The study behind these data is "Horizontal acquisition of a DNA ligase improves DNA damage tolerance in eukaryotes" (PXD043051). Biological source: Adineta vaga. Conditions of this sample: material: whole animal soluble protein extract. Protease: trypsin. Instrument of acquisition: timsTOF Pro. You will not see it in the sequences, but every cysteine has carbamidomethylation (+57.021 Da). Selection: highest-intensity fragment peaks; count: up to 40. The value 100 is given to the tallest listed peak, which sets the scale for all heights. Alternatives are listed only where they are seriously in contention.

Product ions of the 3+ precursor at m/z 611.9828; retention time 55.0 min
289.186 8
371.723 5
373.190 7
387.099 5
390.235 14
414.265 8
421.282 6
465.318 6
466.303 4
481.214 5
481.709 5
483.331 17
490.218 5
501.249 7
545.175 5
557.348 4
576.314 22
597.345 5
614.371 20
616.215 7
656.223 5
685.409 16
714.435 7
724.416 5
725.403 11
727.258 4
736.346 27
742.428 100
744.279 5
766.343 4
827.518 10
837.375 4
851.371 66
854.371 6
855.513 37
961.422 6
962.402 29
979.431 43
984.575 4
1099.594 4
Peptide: KLLQMAGIQDCWTAAK
Chance of being right: 99%
PTMs: only the fixed ones; Calculated monoisotopic mass: 1832.9277 Da; Error: -0.6 ppm; Matched intensity: 86%; Bonds covered: 10 of 15; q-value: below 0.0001; Measured neutral mass: 1832.927 Da; Order taken from the database: K1-Q4, A14-K16
Explained peaks:
289.186	y3 +AAK
390.235	y4 +T
576.314	y5 +W
736.346	y6 +C
851.371	y7 +D
979.431	y8 +Q
490.218	y8 2+
483.331	b4
614.371	b5 +M
685.409	b6 +A
742.428	b7 +G
371.723	b7 2+
855.513	b8 +I
961.422	y8-H2O
962.402	y8-NH3
481.214	y8-H2O 2+
481.709	y8-NH3 2+
465.318	b4-H2O
466.303	b4-NH3
597.345	b5-NH3
724.416	b7-H2O
725.403	b7-NH3
714.435	a7
827.518	a8
373.190	int. LQM